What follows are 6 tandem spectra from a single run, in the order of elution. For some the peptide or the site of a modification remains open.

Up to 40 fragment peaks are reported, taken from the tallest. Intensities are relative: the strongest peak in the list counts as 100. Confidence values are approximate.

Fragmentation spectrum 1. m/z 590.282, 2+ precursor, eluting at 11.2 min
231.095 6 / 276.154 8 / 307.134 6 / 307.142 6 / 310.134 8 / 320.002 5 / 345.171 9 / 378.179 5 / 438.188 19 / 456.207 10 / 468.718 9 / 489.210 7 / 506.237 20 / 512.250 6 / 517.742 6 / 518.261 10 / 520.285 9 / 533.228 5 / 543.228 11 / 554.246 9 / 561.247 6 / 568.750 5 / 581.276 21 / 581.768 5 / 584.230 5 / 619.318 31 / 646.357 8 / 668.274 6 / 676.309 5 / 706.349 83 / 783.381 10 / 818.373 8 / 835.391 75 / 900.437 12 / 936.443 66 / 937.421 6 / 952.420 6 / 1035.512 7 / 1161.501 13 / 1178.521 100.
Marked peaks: y2 at 307.14; y3 at 378.18; y4 at 506.24; y5 at 619.32; y6 at 706.35; y7 at 835.39; y8 at 936.44; y8(2+) at 468.72; y9 at 1035.51; y9(2+) at 518.26; b4 at 345.17; b6 at 561.25; y4-NH3 at 489.21; y7-NH3 at 818.37; b5-H2O at 456.21; b6-H2O at 543.23; precursor-H2O(2+) at 581.28; precursor-NH3(2+) at 581.77; internal TE at 231.10
Ranking:
1. GSVTESIQAC(+57.02)K, probability 0.50
2. GSVTESLQAC(+57.02)K, probability 0.50

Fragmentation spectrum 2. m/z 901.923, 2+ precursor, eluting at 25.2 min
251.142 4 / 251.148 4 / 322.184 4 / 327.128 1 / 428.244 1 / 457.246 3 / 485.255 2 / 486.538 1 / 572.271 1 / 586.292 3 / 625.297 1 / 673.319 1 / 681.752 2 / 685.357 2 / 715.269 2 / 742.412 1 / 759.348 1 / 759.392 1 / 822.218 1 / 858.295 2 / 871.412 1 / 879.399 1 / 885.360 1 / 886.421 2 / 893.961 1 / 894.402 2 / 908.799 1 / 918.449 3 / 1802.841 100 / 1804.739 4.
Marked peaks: y4 at 457.25; y5 at 572.27; y6 at 685.36; b2 at 251.15; b3 at 322.18; b5 at 586.29; b6-H2O at 625.30; precursor at 1802.84
Ranking:
1. IHAYTGDQMTLDGPQR, probability 0.90

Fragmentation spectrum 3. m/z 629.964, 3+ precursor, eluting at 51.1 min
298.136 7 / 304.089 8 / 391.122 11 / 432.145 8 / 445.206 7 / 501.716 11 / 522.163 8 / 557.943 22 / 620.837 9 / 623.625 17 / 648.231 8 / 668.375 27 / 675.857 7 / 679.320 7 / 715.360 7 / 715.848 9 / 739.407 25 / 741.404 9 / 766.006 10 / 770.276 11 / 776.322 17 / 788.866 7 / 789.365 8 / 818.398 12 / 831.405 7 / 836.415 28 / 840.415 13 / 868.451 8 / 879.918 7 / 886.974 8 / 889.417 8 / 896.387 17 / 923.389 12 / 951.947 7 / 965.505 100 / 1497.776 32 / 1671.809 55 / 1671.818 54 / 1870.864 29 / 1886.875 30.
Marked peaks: y7 at 840.42; y12(2+) at 715.36; y13(2+) at 788.87; b6-NH3 at 770.28; precursor-H2O(3+) at 623.63; precursor at 1886.88; y13(2+)+i at 789.37
Ranking:
1. YFM(+15.99)NTNLFDHVNIDK at M+1, probability 0.50
2. YFM(+15.99)NTN(+0.98)LFDHVNIDK, probability 0.05
3. something else, probability 0.45

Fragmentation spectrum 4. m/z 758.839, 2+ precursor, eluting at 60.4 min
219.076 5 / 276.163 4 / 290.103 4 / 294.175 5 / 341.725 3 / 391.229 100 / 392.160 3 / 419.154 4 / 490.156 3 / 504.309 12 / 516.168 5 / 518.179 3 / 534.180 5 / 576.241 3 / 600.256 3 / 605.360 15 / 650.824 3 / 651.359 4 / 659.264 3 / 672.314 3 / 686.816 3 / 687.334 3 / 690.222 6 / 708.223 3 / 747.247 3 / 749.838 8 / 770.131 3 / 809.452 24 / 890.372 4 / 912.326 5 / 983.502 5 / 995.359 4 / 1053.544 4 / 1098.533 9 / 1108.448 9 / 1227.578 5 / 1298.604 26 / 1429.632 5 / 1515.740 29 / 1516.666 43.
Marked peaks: y2 at 294.18; y3 at 391.23; y4 at 504.31; y5 at 605.36; y7 at 809.45; y10 at 1227.58; y11 at 1298.60; y12 at 1429.63; b2 at 219.08; b6 at 708.22; b8 at 912.33; b6-H2O at 690.22; b7-H2O at 747.25; b9-H2O at 995.36; b10-H2O at 1108.45; precursor-H2O(2+) at 749.84; precursor at 1516.67; internal ADDM(+57.02) at 490.16
Ranking:
1. SMADDM(+57.02)GFTLPFK, probability 0.50
2. SMADD(+57.02)MGFTLPFK, probability 0.15
3. SMAD(+57.02)DMGFTLPFK, probability 0.10
4. something else, probability 0.25

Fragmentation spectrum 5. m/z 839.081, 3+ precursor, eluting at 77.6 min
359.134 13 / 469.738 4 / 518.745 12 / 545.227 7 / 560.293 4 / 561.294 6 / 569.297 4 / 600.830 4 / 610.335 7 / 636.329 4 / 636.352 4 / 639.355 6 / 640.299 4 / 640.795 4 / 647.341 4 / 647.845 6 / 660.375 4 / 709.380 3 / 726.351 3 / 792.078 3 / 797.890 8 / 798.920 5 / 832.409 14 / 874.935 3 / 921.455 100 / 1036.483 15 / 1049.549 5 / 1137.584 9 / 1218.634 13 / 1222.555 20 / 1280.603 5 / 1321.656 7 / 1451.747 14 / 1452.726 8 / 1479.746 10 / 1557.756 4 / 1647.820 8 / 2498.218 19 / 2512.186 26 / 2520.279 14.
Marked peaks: y5 at 636.35; y8 at 921.46; y9 at 1036.48; y9(2+) at 518.75; y10 at 1222.56; y11(2+) at 640.30; b12 at 1137.58; b12(2+) at 569.30; b14(2+) at 647.34; b15 at 1479.75; b16(2+) at 797.89; b18(2+) at 874.94; b12-H2O(2+) at 560.29; b13-H2O at 1218.63; internal GWD at 359.13; y11(2+)+i at 640.80; b14(2+)+i at 647.85
Ranking:
1. AATE(+14.02)SGHVGIISVGWDPGMFSLNR, probability 0.30
2. something else, probability 0.70

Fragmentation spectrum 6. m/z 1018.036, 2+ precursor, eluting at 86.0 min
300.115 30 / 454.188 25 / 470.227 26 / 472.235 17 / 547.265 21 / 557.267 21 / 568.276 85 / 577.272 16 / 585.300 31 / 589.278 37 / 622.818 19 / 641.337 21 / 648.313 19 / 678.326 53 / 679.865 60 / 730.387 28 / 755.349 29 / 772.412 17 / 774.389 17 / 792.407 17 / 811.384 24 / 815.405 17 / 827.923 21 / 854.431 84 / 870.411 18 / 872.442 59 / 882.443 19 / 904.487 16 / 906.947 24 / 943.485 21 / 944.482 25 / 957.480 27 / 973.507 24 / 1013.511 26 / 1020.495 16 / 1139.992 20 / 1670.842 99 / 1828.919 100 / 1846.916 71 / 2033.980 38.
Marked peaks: y6 at 577.27; y7 at 678.33; y9 at 904.49; b6 at 585.30; b9 at 872.44; b10 at 943.49; b19 at 1846.92; b6-NH3 at 568.28; b8-H2O at 755.35; b9-H2O at 854.43; b17-H2O at 1670.84; b19-H2O at 1828.92
Ranking:
1. SALQNATSVASTLLTTESAVA, probability 0.90

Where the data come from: Proteolysis: trypsin.